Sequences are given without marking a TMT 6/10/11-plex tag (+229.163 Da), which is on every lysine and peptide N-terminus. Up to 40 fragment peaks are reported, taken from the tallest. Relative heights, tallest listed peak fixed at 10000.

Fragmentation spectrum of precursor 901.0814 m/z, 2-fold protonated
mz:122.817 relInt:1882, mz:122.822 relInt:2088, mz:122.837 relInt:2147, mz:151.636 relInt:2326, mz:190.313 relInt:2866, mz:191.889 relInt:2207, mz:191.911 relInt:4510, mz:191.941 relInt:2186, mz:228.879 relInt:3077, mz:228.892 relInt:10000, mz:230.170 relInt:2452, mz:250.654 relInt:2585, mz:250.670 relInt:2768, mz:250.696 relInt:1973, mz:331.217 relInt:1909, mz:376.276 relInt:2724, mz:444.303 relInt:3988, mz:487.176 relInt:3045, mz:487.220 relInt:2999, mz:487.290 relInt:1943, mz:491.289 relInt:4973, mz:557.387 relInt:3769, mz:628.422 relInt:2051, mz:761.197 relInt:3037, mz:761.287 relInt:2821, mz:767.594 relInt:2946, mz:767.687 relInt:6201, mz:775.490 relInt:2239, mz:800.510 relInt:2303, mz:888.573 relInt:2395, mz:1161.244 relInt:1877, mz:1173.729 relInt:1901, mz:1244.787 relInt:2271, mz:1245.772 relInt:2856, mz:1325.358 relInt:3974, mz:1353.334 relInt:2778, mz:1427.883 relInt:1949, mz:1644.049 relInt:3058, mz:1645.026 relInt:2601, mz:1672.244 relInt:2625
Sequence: TLIATALLAASGLK
Match probability: 99%
Elemental formula: C77[13C]8H151N17[15N]2O22; Theoretical neutral mass: 1800.1490 Da; Matched intensity: 22%; Bond coverage: 8 of 13; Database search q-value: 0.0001; Protein match: 33 kDa chaperonin (hslO, A0AAP8LVA7); Taxon: Lacticaseibacillus rhamnosus; Observed mass: 1800.148 Da; Order not shown by the fragments: T5-A6, A9-L13
Interpreted peaks: b2 (444.303); b3 (557.387); y1 (376.276); intact tag (230.170); y7 (888.573); b6 (800.510); y11 (1244.787); y6 (775.490); b4 (628.422); b1 (331.217)

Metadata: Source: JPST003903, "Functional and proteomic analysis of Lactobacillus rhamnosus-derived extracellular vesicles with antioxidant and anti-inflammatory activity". Source organism: Lacticaseibacillus rhamnosus. Experimental condition: strain: BS-Pro-8 (KCTC 15876BP); material: bacterial vesicles (extracellular vesicles and cell-derived vesicles, pooled); method: TMT 6-plex, nano-LC C18, Orbitrap Exploris 480; tmt channels: extracellular vesicles and cell-derived vesicles. Proteolysis was carried out with trypsin. Fragmentation | HCD.